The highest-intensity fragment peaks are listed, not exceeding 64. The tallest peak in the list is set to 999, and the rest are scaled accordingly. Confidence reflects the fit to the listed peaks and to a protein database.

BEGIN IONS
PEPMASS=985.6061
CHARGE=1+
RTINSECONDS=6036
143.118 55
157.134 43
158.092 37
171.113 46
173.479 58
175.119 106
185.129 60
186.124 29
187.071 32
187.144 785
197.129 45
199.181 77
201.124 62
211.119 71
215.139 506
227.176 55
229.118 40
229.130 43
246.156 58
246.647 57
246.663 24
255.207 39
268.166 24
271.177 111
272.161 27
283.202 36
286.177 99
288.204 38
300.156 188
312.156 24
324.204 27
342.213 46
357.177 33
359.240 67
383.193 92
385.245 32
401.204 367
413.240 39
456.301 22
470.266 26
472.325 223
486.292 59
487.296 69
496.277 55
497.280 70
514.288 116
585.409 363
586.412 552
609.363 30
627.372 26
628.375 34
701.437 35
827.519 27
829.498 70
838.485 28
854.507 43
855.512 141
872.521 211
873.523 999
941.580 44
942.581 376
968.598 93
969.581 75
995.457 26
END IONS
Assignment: TLADLLALR - 0.30
Measured neutral mass: 984.599 Da
Peak identities:
187.144 → a2
215.139 → b2
401.204 → b4
585.409 → y5
472.325 → y4
300.156 → internal LAD
514.288 → b5
175.119 → y1
286.177 → b3
383.193 → b4-H2O
359.240 → y3
486.292 → a5
496.277 → b5-H2O
413.240 → internal LADL
288.204 → y2
609.363 → b6-H2O
627.372 → b6

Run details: The specimen is from Homo sapiens. Sample conditions: run type: fraction series; strain: SK-N-MC expressing HLA-A*02:01; material: cells; health: Ewing sarcoma; treatment: interferon gamma; dose: 100 IU/mL; time: 24 h; extract: HLA class I peptides (bb7.2 immunoprecipitation); fraction: 2. Protease digestion: not performed. Acquired on Orbitrap Fusion with HCD.